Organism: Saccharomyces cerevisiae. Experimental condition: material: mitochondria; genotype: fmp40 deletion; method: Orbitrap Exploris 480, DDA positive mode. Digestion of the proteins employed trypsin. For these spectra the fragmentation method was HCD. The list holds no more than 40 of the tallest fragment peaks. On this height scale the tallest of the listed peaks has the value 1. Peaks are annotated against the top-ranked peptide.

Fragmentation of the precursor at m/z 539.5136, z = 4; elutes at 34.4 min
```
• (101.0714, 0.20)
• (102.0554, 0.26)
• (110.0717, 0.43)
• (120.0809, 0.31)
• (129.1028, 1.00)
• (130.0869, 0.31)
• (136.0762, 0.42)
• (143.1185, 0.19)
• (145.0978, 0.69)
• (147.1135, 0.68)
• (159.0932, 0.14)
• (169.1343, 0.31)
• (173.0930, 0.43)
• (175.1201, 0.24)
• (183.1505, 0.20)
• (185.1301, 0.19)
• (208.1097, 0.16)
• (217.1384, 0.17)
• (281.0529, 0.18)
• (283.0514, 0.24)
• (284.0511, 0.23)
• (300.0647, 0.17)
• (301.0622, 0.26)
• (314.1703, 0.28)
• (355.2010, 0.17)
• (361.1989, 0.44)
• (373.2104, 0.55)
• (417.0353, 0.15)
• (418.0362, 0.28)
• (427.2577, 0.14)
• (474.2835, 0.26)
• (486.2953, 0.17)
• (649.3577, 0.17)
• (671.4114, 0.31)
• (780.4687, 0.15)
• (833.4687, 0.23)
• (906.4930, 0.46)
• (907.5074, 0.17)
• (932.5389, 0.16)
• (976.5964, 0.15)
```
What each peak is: 175.1201 -> y1, 361.1989 -> y2, 474.2835 -> y3, 217.1384 -> a2, 102.0554 -> immonium E, 110.0717 -> immonium H, 159.0932 -> immonium W
Candidate: LMTHDGNDKPLSENEIWR
Probability: 60%